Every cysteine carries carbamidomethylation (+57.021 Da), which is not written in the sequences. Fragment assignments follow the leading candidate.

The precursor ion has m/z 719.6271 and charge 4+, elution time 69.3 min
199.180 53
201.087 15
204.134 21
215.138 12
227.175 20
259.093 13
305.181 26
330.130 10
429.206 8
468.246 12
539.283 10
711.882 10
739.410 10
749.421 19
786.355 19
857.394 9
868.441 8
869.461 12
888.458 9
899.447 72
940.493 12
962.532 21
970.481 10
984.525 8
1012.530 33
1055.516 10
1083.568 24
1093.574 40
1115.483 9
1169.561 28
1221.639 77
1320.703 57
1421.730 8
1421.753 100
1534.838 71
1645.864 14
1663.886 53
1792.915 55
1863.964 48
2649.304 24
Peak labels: 204.134 [y2]; 305.181 [y3]; 468.246 [y4]; 539.283 [y5]; 749.421 [y7]; 962.532 [y9]; 1093.574 [y10]; 1221.639 [y11]; 1320.703 [y12]; 1421.753 [y13]; 1534.838 [y14]; 1663.886 [y15]; 1792.915 [y16]; 1863.964 [y17]; 2649.304 [y24]; 227.175 [b2]; 899.447 [b8]; 1012.530 [b9]; 1083.568 [b10]; 1645.864 [y15-H2O]; 888.458 [y16-NH3++]; 1055.516 [b19-NH3++]; 199.180 [a2]; 201.087 [int AE]; 215.138 [int LT]; 259.093 [int EE]; 330.130 [int AEE]; 429.206 [int GDKQ]
Candidates, best first:
1) LLGDKQDELAEELTVQMGRPIAYTGK, 0.99
Formula: C125H207N33O42S; Calculated monoisotopic mass: 2874.4797 Da; Mass error: -0.1 ppm; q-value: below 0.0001; Precursor neutral mass: 2874.479 Da; Order not fixed by the main ion series: G3-E8, G18-R19, P20-I21, G25-K26

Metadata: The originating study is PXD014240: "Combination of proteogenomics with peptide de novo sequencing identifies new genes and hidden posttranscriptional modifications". The biological source of the sample is Sordaria macrospora. Sample details: strain: R19027 (wild type); genotype: wild type; genome: PRJNA391581; material: mycelium; time: 7 days; medium: BMM liquid medium; method: trypsin digestion, pH 8. Proteins were digested with trypsin.